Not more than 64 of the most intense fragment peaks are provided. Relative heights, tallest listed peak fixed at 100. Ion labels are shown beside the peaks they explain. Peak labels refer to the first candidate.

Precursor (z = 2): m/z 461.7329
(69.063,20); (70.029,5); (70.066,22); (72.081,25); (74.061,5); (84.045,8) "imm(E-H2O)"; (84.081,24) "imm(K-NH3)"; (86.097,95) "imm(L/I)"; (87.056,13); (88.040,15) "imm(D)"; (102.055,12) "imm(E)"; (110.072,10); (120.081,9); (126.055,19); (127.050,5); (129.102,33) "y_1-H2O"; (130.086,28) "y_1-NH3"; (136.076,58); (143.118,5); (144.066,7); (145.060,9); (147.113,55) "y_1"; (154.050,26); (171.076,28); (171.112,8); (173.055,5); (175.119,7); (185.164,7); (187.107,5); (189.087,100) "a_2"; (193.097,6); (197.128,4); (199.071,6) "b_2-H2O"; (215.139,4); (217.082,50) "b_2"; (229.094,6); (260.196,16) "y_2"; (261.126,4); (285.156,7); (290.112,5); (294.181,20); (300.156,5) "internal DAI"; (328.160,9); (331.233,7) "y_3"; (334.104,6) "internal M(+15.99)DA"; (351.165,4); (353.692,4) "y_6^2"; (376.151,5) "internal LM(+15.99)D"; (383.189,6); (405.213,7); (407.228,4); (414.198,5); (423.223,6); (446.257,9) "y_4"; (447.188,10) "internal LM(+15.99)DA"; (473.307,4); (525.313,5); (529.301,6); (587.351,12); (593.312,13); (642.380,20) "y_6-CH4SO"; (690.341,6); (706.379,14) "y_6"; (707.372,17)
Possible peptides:
#1 SELM(+15.99)DAIK - 99%
Modifications: oxidation on M4
Theoretical neutral mass: 921.4477 Da
Share of listed intensity explained: 53%
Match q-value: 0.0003
Protein: 26S proteasome non-ATPase regulatory subunit 6 (psmd6, Q7ZWE5)
Residues: 36-43
Organism: Danio rerio
Measured neutral mass: 921.451 Da
Residues whose order the peaks leave open: S1-E2, L3-M4

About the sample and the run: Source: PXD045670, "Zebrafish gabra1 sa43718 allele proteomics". Sample organism: Danio rerio. Conditions of this sample: material: whole brain homogenate. The digest was prepared with trypsin. Recorded on Q Exactive.